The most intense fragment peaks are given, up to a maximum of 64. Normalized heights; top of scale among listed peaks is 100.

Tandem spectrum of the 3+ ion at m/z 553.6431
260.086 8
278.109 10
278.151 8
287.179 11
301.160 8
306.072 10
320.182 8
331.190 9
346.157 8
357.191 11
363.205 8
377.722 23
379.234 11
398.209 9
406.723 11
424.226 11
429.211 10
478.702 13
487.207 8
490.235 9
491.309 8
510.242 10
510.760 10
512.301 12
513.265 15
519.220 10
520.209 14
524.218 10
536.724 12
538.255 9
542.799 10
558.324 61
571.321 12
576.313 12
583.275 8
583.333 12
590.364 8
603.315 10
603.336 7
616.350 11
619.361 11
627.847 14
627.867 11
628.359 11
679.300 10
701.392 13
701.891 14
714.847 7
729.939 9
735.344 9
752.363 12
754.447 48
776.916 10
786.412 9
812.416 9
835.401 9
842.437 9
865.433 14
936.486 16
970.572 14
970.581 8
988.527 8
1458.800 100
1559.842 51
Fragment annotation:
- internal-GDS, 260.09
- y_7²⁺, 377.72
- y_10²⁺, 542.80
- y_5, 558.32
- y_11²⁺, 571.32
- y_12²⁺, 627.85
- y_13²⁺, 701.39
- y_13²⁺ 13C, 701.89
- y_7, 754.45
- y_14, 1458.80
- y_15, 1559.84
Proposed peptides:
- VTGFLGDSKPVPVSQK, 99%
Modifications: none | Precursor mass error: +2.1 ppm | Explained intensity: 40% | Backbone bonds with an ion: 8 of 15 | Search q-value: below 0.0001 | Source protein: Transcription termination/antitermination protein NusG (nusG, Q57CP3) | Order taken from the database: D7-K9, P10-V11, P12-K16

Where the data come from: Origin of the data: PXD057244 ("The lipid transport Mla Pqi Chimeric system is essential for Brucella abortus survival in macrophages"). This sample is of Brucella abortus origin. Experimental condition: material: cell lysate; extract: Strep-tag affinity pull-down of MpcA (MagStrep XT beads). The digesting enzyme was trypsin. Data were collected on timsTOF Pro.